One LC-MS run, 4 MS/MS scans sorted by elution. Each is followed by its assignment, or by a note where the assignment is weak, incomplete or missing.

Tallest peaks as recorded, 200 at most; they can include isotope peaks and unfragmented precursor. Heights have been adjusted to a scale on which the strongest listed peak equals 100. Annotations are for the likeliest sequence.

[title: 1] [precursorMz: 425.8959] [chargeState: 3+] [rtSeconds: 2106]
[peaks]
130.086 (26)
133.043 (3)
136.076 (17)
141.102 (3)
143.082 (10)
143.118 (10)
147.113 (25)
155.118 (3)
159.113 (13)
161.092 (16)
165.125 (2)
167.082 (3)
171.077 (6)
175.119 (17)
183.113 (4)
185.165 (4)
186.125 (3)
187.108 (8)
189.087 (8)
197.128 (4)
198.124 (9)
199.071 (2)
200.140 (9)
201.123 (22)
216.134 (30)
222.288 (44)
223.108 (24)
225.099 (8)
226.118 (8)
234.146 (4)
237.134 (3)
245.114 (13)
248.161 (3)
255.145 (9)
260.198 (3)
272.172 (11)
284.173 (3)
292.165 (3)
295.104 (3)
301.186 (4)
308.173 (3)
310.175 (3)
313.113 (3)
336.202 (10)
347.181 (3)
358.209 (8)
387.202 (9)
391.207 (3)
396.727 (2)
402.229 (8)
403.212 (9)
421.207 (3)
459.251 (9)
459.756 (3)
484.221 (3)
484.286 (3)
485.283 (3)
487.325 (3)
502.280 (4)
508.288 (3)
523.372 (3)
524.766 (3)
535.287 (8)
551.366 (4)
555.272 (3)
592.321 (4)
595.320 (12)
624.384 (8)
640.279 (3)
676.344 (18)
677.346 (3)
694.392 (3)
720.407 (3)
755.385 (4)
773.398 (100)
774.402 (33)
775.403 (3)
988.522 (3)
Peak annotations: none made
Shortlist: unassigned

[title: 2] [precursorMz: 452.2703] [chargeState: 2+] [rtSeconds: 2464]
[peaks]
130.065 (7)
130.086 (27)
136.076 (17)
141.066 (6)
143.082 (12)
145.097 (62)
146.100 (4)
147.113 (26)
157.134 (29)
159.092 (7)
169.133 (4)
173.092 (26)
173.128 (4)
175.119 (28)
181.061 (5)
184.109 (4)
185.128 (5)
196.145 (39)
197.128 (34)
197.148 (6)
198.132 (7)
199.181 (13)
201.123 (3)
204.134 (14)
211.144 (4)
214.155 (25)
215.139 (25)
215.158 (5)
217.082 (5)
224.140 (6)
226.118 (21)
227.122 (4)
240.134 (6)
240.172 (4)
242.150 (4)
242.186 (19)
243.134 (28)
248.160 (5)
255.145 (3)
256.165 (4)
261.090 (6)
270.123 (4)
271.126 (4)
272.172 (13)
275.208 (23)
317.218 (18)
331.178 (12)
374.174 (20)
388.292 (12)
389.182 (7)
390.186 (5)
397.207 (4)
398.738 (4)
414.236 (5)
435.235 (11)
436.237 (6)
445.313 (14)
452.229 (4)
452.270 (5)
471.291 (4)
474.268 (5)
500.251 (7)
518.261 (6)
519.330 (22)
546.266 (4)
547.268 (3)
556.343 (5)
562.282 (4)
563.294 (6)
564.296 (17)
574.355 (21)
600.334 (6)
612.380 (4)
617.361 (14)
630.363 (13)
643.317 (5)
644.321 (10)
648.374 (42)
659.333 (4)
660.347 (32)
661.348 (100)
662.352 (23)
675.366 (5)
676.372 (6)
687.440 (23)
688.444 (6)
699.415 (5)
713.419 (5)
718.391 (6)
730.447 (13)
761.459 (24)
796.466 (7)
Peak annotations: 130.086 y1-NH3, 143.082 b2, 147.113 y1, 256.165 b3, 275.208 y2, 388.292 y3, 452.270 p^2, 519.330 y4, 630.363 y5-H2O, 648.374 y5, 761.459 y6
Shortlist: {"AALEMLKK": 0.90}
Mods: none | Elemental formula: C40H74N10O11S | Species: Cajanus cajan

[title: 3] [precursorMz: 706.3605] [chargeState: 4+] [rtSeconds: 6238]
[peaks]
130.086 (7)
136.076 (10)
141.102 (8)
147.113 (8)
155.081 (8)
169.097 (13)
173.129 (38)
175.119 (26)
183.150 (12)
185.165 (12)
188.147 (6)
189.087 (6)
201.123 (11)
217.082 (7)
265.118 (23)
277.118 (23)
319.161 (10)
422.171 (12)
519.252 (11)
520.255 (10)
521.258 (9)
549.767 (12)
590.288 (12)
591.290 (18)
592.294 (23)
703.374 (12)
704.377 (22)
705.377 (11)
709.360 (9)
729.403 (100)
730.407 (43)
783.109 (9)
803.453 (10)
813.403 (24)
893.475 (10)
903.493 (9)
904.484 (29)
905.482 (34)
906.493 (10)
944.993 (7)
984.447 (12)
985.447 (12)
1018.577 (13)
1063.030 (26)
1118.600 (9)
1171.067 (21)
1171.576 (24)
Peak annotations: none made
Shortlist: unassigned

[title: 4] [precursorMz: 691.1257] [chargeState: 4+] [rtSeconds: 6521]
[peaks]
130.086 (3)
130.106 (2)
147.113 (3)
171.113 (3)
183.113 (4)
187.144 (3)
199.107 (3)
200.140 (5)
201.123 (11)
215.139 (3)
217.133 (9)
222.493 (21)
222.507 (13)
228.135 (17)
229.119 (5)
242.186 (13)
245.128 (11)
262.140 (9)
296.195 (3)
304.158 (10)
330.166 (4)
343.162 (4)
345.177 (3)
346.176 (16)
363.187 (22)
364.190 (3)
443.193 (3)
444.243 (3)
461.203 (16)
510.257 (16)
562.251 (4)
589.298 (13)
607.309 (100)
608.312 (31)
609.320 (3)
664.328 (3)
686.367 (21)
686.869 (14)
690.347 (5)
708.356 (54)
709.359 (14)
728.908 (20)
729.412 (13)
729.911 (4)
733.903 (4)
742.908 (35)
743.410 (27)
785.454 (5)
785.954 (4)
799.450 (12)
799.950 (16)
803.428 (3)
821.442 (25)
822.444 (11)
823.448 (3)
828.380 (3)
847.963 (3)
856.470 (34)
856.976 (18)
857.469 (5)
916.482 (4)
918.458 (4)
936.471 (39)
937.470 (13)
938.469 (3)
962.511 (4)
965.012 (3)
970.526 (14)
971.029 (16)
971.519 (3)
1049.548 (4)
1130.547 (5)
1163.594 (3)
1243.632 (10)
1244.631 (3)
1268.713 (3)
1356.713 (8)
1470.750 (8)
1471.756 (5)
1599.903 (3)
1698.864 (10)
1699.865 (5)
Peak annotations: none made
Shortlist: unidentified

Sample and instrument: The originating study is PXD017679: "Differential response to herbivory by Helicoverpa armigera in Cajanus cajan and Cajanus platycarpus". Species sampled: Cajanus cajan. Sample details: material: leaf. The peptides come from proteins digested with trypsin. Source instrument: Q Exactive HF.